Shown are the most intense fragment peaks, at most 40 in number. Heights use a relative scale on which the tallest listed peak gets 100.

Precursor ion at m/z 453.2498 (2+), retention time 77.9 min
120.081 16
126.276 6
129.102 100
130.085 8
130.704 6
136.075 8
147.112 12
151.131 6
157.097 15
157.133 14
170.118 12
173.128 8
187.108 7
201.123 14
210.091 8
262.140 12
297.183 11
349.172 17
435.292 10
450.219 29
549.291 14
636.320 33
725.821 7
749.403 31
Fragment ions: a_2 129.102, y_1-17 130.085, y_1 147.112, b_2 157.097, internal-IS-28 173.128, internal-SV 187.108, internal-IS 201.123, y_4 450.219, y_5 549.291, y_6 636.320, y_7 749.403
Plausible peptides:
#1 VGISVSSEK: 99%
Elemental formula: C38H68N10O15
Monoisotopic mass: 904.4866 Da
Error: -1.7 ppm
From protein: Uncharacterized protein (WHR41_03895, A0AB34KR70)
Neutral mass: 904.485 Da
Residues whose order the peaks leave open: V1-G2, S6-E8

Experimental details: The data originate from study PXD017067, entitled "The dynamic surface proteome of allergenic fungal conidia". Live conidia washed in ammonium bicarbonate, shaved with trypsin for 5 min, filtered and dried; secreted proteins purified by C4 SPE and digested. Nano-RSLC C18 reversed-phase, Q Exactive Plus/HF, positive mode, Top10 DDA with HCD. Sample conditions: strain: CEA10; material: resting conidia. The protease here was trypsin.